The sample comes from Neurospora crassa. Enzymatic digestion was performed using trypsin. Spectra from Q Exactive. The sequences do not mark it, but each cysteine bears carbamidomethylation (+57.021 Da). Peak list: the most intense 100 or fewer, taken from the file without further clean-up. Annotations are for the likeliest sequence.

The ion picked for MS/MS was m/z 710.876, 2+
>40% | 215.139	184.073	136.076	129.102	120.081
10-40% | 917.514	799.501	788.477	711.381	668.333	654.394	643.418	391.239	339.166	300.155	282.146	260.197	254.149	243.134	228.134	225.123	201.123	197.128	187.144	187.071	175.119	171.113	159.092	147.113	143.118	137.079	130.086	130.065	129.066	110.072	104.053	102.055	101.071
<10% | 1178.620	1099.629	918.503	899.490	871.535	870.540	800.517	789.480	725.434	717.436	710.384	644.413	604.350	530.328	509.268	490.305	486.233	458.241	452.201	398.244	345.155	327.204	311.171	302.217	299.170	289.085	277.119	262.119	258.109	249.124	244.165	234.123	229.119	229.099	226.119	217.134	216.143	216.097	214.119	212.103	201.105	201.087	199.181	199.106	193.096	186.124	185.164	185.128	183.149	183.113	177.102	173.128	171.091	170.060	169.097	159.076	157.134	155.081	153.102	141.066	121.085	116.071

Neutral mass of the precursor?
1419.737 Da. Working: subtract the proton mass 1.00728 from the m/z, then multiply by 2.

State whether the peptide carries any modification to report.
No, none to report.

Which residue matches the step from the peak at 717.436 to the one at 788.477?
A residue mass of 71.037, that of alanine (A), matches the observed gap of 71.041.

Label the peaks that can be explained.
147.113 [y1]; 260.197 [y2]; 391.239 [y3]; 490.305 [y4]; 604.350 [y5]; 717.436 [y6]; 788.477 [y7]; 917.514 [y8]; 1178.620 [y11]; 243.134 [b2]; 300.155 [b3]; 129.102 [y1-18]; 130.086 [y1-17]; 899.490 [y8-18]; 225.123 [b2-18]; 282.146 [b3-18]; 339.166 [b4-18]; 486.233 [b5-18]; 102.055 [a1]; 215.139 [a2]; 228.134 [internal LGG]; 262.119 [internal GGF]; 299.170 [internal ALN]; 327.204 [internal LNV]; 458.241 [internal LNVM]; 104.053 [immonium M]; 120.081 [immonium F]; 121.085 [immonium F+i]; 216.143 [a2+i]; 789.480 [y7+i]

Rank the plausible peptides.
ELGGFEALNVMLK - firm

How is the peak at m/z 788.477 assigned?
The peak at m/z 788.477 is assigned to y7, which represents the last 7 residues (ALNVMLK), charge 1+.